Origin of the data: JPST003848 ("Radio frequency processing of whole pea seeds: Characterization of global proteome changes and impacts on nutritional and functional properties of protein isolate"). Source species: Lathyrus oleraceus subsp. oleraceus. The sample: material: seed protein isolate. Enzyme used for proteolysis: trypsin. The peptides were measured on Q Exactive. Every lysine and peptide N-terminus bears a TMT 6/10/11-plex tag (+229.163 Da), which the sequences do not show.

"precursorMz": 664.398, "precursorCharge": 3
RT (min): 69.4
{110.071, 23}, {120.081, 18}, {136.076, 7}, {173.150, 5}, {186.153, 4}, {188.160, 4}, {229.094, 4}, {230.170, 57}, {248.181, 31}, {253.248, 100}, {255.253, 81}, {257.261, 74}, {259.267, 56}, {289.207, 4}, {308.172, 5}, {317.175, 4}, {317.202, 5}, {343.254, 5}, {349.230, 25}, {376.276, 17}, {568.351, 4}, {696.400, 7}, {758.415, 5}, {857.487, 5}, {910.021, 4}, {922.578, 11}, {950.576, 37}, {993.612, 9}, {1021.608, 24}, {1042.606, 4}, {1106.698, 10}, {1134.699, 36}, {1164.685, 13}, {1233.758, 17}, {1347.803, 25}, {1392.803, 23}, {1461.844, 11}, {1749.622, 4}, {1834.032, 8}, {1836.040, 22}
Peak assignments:
imm. F 120.081
whole tag 230.170
a1 289.207
b1 317.202
y6 758.415
y7 857.487
a4 922.578
b4 950.576
a5 993.612
b5 1021.608
a6 1106.698
b6 1134.699
b7 1233.758
b8 1347.803
b9 1461.844
Candidate sequences:
1. SKFEALVNNLIER 99%
Calculated mass: 1990.1617 Da
Intensity explained: 34%
Precursor neutral mass: 1990.172 Da